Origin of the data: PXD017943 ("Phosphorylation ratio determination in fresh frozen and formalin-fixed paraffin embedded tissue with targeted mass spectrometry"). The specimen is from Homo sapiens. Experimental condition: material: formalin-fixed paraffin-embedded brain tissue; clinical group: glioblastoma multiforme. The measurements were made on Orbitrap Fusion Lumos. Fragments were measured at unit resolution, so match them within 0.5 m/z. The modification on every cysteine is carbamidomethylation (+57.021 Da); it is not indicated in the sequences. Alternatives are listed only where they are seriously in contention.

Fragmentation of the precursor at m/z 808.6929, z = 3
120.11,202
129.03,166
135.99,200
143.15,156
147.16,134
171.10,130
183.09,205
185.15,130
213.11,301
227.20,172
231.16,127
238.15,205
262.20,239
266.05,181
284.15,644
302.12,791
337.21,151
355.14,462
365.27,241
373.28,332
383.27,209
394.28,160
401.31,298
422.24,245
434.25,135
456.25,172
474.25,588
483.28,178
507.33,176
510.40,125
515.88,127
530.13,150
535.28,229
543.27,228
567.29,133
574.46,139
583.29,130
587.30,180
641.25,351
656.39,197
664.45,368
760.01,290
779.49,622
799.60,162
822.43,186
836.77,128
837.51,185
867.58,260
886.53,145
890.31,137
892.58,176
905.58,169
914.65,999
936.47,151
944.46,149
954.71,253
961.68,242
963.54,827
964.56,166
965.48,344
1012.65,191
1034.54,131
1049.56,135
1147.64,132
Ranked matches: {"ETAVPGPLGIEDIS(ph)PNLS(ph)PDDK": 0.99}
PTMs: phosphorylation on S14 and phosphorylation on S18; Explained intensity: 44%; Cleavages seen: 9 of 21; Protein match: TP53-binding protein 1 (TP53BP1, Q12888); Location: 1413-1434; Protein's organism: Homo sapiens; Precursor neutral mass: 2423.057 Da
Ions assigned: 963.54 -> y18-H3PO4 2+, 302.12 -> b3, 284.15 -> b3-H2O, 474.25 -> y4, 641.25 -> y5, 965.48 -> y8, 373.28 -> a4, 213.11 -> b2-H2O, 401.31 -> b4, 262.20 -> y2, 543.27 -> y5-H3PO4, 383.27 -> b4-H2O or b8 2+, 656.39 -> y6-H3PO4, 1012.65 -> y18 2+, 822.43 -> b9, 483.28 -> y8 2+, 892.58 -> b17 2+, 456.25 -> y4-H2O, 574.46 -> y10-H3PO4 2+, 147.16 -> y1, 1147.64 -> y10-H3PO4, 1034.54 -> y9-H3PO4, 231.16 -> b2